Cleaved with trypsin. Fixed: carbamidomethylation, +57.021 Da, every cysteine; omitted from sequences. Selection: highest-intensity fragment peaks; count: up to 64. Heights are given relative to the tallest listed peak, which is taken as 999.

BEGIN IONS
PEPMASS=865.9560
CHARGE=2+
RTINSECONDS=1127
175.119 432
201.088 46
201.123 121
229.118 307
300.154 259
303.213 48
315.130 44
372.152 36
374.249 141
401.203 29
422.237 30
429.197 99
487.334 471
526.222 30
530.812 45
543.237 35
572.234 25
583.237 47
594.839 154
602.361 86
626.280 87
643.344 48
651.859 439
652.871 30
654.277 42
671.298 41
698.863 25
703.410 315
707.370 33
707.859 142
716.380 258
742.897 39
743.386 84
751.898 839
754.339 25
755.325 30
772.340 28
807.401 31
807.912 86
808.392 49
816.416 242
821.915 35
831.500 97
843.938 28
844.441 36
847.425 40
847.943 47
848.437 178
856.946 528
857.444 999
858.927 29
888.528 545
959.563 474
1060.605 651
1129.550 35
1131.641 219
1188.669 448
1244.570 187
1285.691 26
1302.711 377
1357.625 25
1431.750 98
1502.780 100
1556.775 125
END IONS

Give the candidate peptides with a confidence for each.
1) VEAENGATAGKTDLAKR (almost certain)

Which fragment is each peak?
precursor-NH3 2+ 857.44 | y(15) 2+ 751.90 | y(10) 1060.61 | y(8) 888.53 | precursor-H2O 2+ 856.95 | y(9) 959.56 | y(4) 487.33 | y(12) 1188.67 | y(13) 2+ 651.86 | y(1) 175.12 | y(13) 1302.71 | y(6) 703.41 | b(2) 229.12 | b(3) 300.15 | y(14) 2+ 716.38 | y(16) 2+ 816.42 | y(11) 1131.64 | b(13) 1244.57 | y(12) 2+ 594.84 | y(14)-NH3 2+ 707.86 | y(3) 374.25 | b(16) 1556.78 | a(2) 201.12 | y(15) 1502.78 | b(4) 429.20 | y(14) 1431.75 | y(7) 831.50 | y(5) 602.36 | y(16)-NH3 2+ 807.91 | y(15)-NH3 2+ 743.39 | y(2) 303.21 | y(13)-NH3 2+ 643.34 | b(6)-NH3 583.24 | int EA 201.09 | y(10) 2+ 530.81 | int AEN 315.13 | b(7)-NH3 654.28 | b(7) 671.30 | y(15)-H2O 2+ 742.90 | int AENG 372.15 | b(12) 1129.55 | b(5) 543.24 | y(14)-H2O 2+ 707.37 | b(8)-NH3 755.33 | b(5)-NH3 526.22 | a(4) 401.20 | b(8) 772.34 | y(13)-NH3 1285.69 | b(8)-H2O 754.34

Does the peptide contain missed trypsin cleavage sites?
2, located after K11 and K16.

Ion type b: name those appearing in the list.
b2, b3, b4, b5, b7, b8, b12, b13 and b16.

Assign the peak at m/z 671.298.
The annotation at m/z 671.298 is b(7), which stands for the first 7 residues (VEAENGA), charge 1+.

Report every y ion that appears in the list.
y1, y2, y3, y4, y5, y6, y7, y8, y9, y10, y11, y12, y13, y14, y15 and y16.